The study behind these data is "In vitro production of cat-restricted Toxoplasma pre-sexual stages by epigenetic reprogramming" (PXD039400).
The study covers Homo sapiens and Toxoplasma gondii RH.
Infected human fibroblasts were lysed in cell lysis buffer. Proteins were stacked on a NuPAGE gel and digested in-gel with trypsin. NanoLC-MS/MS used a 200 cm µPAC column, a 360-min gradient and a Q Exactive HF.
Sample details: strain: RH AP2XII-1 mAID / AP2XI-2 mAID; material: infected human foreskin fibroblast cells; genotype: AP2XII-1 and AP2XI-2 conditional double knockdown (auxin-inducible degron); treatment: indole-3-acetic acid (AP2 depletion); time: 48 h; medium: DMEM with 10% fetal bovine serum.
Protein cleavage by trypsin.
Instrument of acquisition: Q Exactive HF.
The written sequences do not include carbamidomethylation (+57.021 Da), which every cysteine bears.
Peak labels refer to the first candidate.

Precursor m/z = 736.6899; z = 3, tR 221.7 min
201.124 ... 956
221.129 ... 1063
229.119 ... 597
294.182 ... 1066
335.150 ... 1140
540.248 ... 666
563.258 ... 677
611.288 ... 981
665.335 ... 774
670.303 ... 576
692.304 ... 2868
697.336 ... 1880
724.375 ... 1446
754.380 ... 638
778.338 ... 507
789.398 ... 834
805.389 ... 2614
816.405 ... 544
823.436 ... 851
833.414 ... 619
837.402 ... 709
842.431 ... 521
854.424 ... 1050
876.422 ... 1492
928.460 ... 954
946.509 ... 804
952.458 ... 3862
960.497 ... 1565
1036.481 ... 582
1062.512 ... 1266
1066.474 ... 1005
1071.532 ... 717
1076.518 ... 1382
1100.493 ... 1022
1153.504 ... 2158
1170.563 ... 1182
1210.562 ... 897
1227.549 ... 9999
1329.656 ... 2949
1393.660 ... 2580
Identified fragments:
294.18 y2
540.25 y4
611.29 y5
724.38 y6
823.44 y7
960.50 y8
1393.66 y12
697.34 y12 2+
789.40 y14 2+
229.12 b2
1071.53 y9-NH3
665.34 y12-CH4SO 2+
201.12 a2
What it could be:
1. EVIECAISAM[Oxidation]QHVLAMDFK, 99%
Modifications: oxidation on M10
Molecular formula: C95H154N24O30S3
Mass error: +2.4 ppm
Share of listed intensity explained: 26%
Cleavages seen: 9 of 18
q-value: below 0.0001
From protein: Proteasome subunit alpha type 6, putative (BN1205_102380, B9PPF2)
Protein's organism: Toxoplasma gondii
Residues whose order the peaks leave open: E1-V2, I3-C5, A6-I7, S8-Q11, M16-D17, F18-K19